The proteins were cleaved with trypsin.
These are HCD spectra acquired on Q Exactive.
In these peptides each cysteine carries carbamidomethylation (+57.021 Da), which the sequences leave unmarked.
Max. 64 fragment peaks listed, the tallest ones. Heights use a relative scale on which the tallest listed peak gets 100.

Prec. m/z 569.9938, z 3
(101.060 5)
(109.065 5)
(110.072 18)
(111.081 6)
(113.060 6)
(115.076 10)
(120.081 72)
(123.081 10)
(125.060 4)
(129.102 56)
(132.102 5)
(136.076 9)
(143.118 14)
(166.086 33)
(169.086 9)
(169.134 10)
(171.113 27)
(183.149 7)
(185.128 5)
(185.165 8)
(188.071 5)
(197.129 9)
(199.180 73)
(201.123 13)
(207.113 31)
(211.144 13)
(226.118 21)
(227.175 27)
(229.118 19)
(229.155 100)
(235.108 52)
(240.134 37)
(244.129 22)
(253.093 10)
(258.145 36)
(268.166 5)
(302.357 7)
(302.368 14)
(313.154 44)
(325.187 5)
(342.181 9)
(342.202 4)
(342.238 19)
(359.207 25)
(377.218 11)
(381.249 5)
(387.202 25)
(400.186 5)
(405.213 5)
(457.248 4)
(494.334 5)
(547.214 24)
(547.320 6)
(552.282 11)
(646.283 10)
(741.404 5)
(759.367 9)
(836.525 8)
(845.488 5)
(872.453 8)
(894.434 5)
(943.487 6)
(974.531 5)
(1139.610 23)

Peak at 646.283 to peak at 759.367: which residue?
The observed gap, 113.084, agrees with the residue mass of leucine or isoleucine (L/I), 113.084.

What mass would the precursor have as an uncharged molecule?
Result 1706.960 Da; calc: (m/z − 1.00728) × 3.

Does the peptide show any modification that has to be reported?
No, there is none to report.

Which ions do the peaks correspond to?
y(1) +F = 166.086 | y(4) +HDE = 547.214 | y(5) +V = 646.283 | y(6) +L = 759.367 | y(7) +L = 872.453 | y(8) +A = 943.487 | y(10) +PV = 1139.610 | y(13)++ +VDK = 741.404 | b(2) +LL = 227.175 | b(8) = 836.525 | a(2) = 199.180 | int(PVA) = 268.166 | int(PVAL) = 381.249 | int(PVALL) = 494.334 | immonium H = 110.072 | immonium F = 120.081

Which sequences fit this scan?
- LLVDKPVALLVHDEF, probability 99%

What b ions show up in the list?
b2 and b8.